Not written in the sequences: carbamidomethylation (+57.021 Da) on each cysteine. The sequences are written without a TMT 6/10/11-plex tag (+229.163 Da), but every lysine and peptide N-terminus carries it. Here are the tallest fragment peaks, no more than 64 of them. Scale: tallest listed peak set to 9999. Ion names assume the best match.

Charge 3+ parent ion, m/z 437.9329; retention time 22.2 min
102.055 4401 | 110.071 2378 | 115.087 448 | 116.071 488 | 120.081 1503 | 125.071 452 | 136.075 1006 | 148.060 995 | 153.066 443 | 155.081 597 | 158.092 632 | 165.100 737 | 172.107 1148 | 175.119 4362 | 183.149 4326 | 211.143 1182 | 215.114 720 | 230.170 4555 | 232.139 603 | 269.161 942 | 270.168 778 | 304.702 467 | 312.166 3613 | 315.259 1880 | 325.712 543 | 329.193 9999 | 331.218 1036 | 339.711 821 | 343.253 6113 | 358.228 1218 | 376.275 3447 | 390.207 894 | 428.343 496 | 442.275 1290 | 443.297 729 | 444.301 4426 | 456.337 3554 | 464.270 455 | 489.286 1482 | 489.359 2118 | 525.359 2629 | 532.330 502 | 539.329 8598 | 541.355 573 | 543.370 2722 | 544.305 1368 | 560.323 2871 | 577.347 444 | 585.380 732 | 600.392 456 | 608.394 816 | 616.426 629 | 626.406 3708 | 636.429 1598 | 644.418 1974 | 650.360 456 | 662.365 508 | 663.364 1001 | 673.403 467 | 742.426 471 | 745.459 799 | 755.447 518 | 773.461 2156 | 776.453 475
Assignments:
mz,ion
175.119,y1 +R
232.139,y2 +G
329.193,y3 +P
165.100,y3++
442.275,y4 +L
539.329,y5 +P
270.168,y5++
343.253,b1 +I
456.337,b2 +I
543.370,b3 +S
644.418,b4 +T
773.461,b5 +E
158.092,y1-NH3
215.114,y2-NH3
312.166,y3-NH3
650.360,y6-H2O
525.359,b3-H2O
626.406,b4-H2O
755.447,b5-H2O
315.259,a1
428.343,a2
616.426,a4
745.459,a5
155.081,int PG
183.149,int PL-CO
211.143,int PL
102.055,imm. E
230.170,tag ion
Best match: IISTEPLPGR, probability 99%
Mods: only the fixed ones; Molecular formula: C56[13C]4H103N14[15N]O17; Calculated mass: 1310.7761 Da; Intensity explained: 65%; Cleavages seen: 9 of 9; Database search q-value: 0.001; Protein: La-related protein 7 (LARP7, A0A8V0XBH7); Location: 524-533; Measured neutral mass: 1310.777 Da; Residues whose order the peaks leave open: none

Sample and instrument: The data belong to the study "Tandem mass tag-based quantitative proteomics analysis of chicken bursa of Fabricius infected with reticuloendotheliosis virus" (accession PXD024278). Species of origin: Gallus gallus. Enzyme: trypsin. Mass spectrometer: Q Exactive Plus. Fragmentation method: HCD.